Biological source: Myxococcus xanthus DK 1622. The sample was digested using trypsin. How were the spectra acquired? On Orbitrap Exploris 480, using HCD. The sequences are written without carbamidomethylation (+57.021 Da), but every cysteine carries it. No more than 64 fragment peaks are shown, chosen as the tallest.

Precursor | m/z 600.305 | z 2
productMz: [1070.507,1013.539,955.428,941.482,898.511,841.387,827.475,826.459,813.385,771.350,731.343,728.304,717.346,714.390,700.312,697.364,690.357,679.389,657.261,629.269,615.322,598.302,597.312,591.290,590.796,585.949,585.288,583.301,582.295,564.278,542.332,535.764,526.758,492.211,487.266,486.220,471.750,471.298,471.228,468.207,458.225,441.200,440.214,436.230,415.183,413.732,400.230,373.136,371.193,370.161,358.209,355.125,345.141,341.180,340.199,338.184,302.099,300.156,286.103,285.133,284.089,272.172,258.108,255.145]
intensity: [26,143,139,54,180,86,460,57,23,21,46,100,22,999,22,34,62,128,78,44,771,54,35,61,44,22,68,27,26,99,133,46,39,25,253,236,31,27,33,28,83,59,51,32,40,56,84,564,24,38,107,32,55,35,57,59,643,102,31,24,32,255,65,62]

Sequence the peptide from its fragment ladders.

Charge 2+ and m/z 600.305 put the neutral mass of the precursor at 1198.595 Da.

y ions in order from the C-terminus, measured from water plus a proton (19.018):
y2 272.172: +253.154 = a mass that would fit P + R
y3 400.230: +128.058 = Q
y4 487.266: +87.036 = S
y5 615.322: +128.056 = Q
y6 714.390: +99.068 = V
y7 827.475: +113.085 = L/I
y8 898.511: +71.036 = A
y9 1013.539: +115.028 = D
MH+ exceeds the last y ion by 186.06, corresponding to a mass that would fit W, or A + D, or E + G

b series, reading in from the N-terminus, initial value a proton (1.007):
b 302.099: +301.092 = a mass that would fit D + W
b 373.136: +71.037 = A
b 486.220: +113.084 = L/I
b 585.288: +99.068 = V

Combined: [186.06]DALVQSQ[253.154]. These steps give only the mass of each gap. L = Leu or Ile.

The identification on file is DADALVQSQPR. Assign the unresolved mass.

The gap of 186.06 is DA, calculated 186.064.
The gap of 253.154 is PR, calculated 253.154.
The peptide's calculated mass is 1198.594 Da.

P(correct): 0.99
Peaks accounted for: y2 = 272.172; y3 = 400.230; y4 = 487.266; y5 = 615.322; y6 = 714.390; y7 = 827.475; y8 = 898.511; y9 = 1013.539; b3 = 302.099; b4 = 373.136; b5 = 486.220; b6 = 585.288; y2-NH3 = 255.145; y5-H2O = 597.312; y6-NH3 = 697.364; b3-H2O = 284.089; b4-H2O = 355.125; b5-H2O = 468.207; a4 = 345.141; a5 = 458.225; internal ADA = 258.108; internal DAL = 300.156; internal ADAL = 371.193